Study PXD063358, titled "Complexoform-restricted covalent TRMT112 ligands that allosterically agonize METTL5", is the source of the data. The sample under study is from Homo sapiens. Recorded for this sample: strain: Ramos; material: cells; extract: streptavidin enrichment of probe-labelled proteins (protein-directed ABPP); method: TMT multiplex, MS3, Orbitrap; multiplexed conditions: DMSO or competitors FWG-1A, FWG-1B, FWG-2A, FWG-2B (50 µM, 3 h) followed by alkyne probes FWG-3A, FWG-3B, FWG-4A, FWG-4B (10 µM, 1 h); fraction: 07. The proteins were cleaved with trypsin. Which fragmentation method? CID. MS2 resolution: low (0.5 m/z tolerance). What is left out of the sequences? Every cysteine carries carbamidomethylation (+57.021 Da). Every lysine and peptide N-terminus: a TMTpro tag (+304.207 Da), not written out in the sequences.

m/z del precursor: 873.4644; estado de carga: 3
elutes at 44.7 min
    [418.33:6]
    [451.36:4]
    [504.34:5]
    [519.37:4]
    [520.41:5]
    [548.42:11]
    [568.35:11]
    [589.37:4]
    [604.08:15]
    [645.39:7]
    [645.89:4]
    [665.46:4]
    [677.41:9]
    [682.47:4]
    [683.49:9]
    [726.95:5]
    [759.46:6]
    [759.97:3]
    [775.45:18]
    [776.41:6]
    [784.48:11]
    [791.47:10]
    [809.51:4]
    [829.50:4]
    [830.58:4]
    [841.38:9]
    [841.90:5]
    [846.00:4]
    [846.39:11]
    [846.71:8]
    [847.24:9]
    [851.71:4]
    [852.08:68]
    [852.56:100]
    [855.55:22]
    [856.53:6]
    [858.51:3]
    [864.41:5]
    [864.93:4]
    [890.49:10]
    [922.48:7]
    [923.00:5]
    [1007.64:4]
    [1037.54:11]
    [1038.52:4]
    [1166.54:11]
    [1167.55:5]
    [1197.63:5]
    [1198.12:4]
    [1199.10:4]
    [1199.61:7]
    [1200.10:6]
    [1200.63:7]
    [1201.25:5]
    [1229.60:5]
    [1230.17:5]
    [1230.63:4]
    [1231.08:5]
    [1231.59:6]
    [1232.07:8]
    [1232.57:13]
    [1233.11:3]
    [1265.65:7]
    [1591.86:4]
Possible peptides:
* KNGVQAM[+15.9949]VEFDSVQSAQR, 99%
Modifications: oxidation on M7; Monoisotopic mass: 2617.3779 Da; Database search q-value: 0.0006; From protein: Heterogeneous nuclear ribonucleoprotein L (HNRNPL, P14866); Protein positions: 229-246; Neutral mass: 2617.371 Da
Peak labels:
    [418.33:6] (?)
    [451.36:4] (?)
    [504.34:5] (b4 2+)
    [519.37:4] (y9 2+)
    [520.41:5] (?)
    [548.42:11] (?)
    [568.35:11] (b5 2+)
    [589.37:4] (y5)
    [604.08:15] (b6 2+)
    [645.39:7] (?)
    [645.89:4] (?)
    [665.46:4] (?)
    [677.41:9] (b7 2+)
    [682.47:4] (?)
    [683.49:9] (?)
    [726.95:5] (b8 2+)
    [759.46:6] (?)
    [759.97:3] (?)
    [775.45:18] (y7)
    [776.41:6] (y7 iso1)
    [784.48:11] (?)
    [791.47:10] (b9 2+)
    [809.51:4] (?)
    [829.50:4] (?)
    [830.58:4] (?)
    [841.38:9] (?)
    [841.90:5] (?)
    [846.00:4] (?)
    [846.39:11] (?)
    [846.71:8] (?)
    [847.24:9] (?)
    [851.71:4] (b2)
    [852.08:68] (?)
    [852.56:100] (?)
    [855.55:22] (?)
    [856.53:6] (?)
    [858.51:3] (?)
    [864.41:5] (?)
    [864.93:4] (b10 2+)
    [890.49:10] (y8)
    [922.48:7] (b11 2+)
    [923.00:5] (?)
    [1007.64:4] (b4)
    [1037.54:11] (y9)
    [1038.52:4] (y9 iso1)
    [1166.54:11] (y10)
    [1167.55:5] (y10 iso1)
    [1197.63:5] (?)
    [1198.12:4] (?)
    [1199.10:4] (?)
    [1199.61:7] (?)
    [1200.10:6] (?)
    [1200.63:7] (?)
    [1201.25:5] (?)
    [1229.60:5] (?)
    [1230.17:5] (?)
    [1230.63:4] (?)
    [1231.08:5] (?)
    [1231.59:6] (?)
    [1232.07:8] (?)
    [1232.57:13] (?)
    [1233.11:3] (?)
    [1265.65:7] (y11)
    [1591.86:4] (?)